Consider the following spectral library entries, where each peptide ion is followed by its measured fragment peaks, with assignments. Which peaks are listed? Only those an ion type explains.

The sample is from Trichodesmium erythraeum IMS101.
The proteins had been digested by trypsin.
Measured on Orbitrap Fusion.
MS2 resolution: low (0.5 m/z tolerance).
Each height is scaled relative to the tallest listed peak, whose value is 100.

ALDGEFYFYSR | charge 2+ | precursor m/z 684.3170
469.2   100 b5-NH3
1183.4   20 y9
157.1   18 a2 or y1-H2O
882.4   17 y6
1068.4   15 y8
735.3   14 y5
1184.5   10 y9 iso1
1069.4   8 y8 iso1
883.4   7 y6 iso1
572.3   7 y4
272.1   7 a3
425.2   6 y3
185.1   5 b2
244.1   5 y2-H2O
1011.4   4 y7
262.1   4 y2
736.4   3 y5 iso1
470.2   3 b5-NH3 iso1
573.2   3 y4 iso1
175.1   3 y1
136.0   3 imm(Y)
718.3   2 y5-NH3
555.3   2 y4-NH3
426.2   2 y3 iso1
357.1   2 b4
408.2   2 y3-NH3
1166.4   2 y9-NH3
1012.5   2 y7 iso1
Confidence in the match: confident, 99%

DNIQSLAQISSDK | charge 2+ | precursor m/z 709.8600
230.0   100 b2
948.4   76 y9
436.2   69 y4
748.3   48 y7
549.3   38 y5
1059.5   35 y10-NH3
660.3   32 y6-NH3
861.4   29 y8
749.3   27 y7 iso1
1076.4   27 y10
343.1   26 b3
949.5   25 y9 iso1
315.1   22 a3
677.3   21 y6
349.2   18 y3
550.3   16 y5 iso1
212.1   15 b2-H2O
147.1   15 y1
1077.5   15 y10 iso1
1060.5   14 y10-NH3 iso1
437.1   13 y4 iso1
326.2   12 b3-NH3
659.3   11 y6-H2O
558.3   11 b5
454.1   11 b4-NH3
Confidence in the match: confident, 99%

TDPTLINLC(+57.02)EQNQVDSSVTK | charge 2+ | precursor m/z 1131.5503
397.2   100 b4-H2O
636.3   80 y6
521.3   71 y5
641.3   68 b6
510.3   67 b5-H2O
528.2   62 b5
735.4   51 y7
248.2   49 y2
415.1   38 b4
199.1   35 b2-H2O
637.3   32 y6 iso1
1621.7   32 y14
296.1   30 b3-H2O
1377.6   26 y12-NH3
330.2   26 y3-NH3
1394.5   25 y12
314.0   22 b3
736.3   22 y7 iso1
398.3   21 b4-H2O iso1
718.4   21 y7-NH3
624.3   21 b6-NH3
642.4   20 b6 iso1
1395.5   18 y12 iso1
147.1   18 y1
Confidence in the match: fairly confident, 95%

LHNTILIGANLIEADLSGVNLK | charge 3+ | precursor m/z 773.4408
1047.6   100 b10
1045.5   99 y10
374.2   96 y3
692.4   92 b6
617.4   84 y6
530.4   72 y5
579.3   72 b5
730.4   64 y7
805.5   61 b7
845.4   60 y8
916.5   59 y9
1048.5   57 b10 iso1
403.2   48 b7²⁺
618.3   45 y6 iso1
1160.6   44 b11
356.2   43 y3-H2O
1158.6   39 y11
933.5   39 b9
466.2   37 b4
Confidence in the match: confident, 99%

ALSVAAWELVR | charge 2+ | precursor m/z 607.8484
844.5   100 y7
1030.6   64 y9
773.5   57 y6
845.5   40 y7 iso1
702.4   36 y5
1031.5   33 y9 iso1
157.2   33 a2
254.2   22 b3-H2O
774.4   21 y6 iso1
943.5   19 y8
185.2   19 b2
159.1   16 imm(W)
516.3   14 y4
272.1   13 b3
703.4   13 y5 iso1
387.3   13 y3
175.2   11 y1
944.5   9 y8 iso1
353.2   6 b4-H2O
274.3   5 y2
517.3   4 y4 iso1
343.2   4 a4
370.3   3 y3-NH3
388.3   3 y3 iso1
257.2   2 y2-NH3
424.3   2 b5-H2O
442.3   1 b5
Confidence in the match: confident, 99%